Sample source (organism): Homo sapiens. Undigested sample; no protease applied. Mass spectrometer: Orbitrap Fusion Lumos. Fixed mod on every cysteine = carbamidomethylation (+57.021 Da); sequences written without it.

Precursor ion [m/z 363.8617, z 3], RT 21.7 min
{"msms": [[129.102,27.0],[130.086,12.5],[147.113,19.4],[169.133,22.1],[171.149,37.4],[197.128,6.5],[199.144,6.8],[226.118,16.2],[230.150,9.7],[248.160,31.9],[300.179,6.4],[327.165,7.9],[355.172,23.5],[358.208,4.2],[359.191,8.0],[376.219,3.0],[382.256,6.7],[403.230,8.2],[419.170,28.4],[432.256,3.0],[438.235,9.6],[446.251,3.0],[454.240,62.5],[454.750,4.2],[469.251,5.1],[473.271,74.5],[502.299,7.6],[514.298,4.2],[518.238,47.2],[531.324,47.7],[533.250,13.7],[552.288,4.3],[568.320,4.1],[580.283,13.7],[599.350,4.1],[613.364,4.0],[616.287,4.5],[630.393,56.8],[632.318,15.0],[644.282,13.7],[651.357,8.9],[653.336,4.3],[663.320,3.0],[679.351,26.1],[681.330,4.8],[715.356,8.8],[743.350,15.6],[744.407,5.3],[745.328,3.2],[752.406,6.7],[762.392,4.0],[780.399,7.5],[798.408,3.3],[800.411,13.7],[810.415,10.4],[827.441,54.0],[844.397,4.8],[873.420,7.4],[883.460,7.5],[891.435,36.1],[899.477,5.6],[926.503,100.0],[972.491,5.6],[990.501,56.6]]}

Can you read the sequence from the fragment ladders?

From precursor m/z 363.8617 and charge 3+, the neutral mass comes to 1088.563 Da.

We read the y series from the C-terminus, starting from water plus a proton (19.018):
y1 147.113: +128.095 = K
y2 248.160: +101.047 = T
y3 376.219: +128.059 = Q
y4 473.271: +97.052 = P
y 891.435: +418.164 = a stretch that the mass alone does not identify
y 990.501: +99.066 = V
What is left from the last y ion to MH+: 99.07 = V

That gives VV[gap 418.164]PQTK; these steps do not settle the rest.

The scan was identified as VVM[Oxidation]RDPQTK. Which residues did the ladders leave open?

418.164 = M[Oxidation]RD (calculated 418.163)
Peptide mass: 1088.565 Da (calculated).

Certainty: very strong, 99%
Labelled peaks: 129.102: y1-H2O, 130.086: y1-NH3, 147.113: y1, 171.149: a2, 199.144: b2, 230.150: y2-H2O, 248.160: y2, 327.165: internal-PQT, 358.208: y3-H2O, 359.191: y3-NH3, 376.219: y3, 419.170: internal-M[Oxidation]RD, 473.271: y4, 518.238: internal-VM[Oxidation]RD, 827.441: y7-CH4SO, 873.420: y7-H2O, 891.435: y7, 926.503: y8-CH4SO, 972.491: y8-H2O, 990.501: y8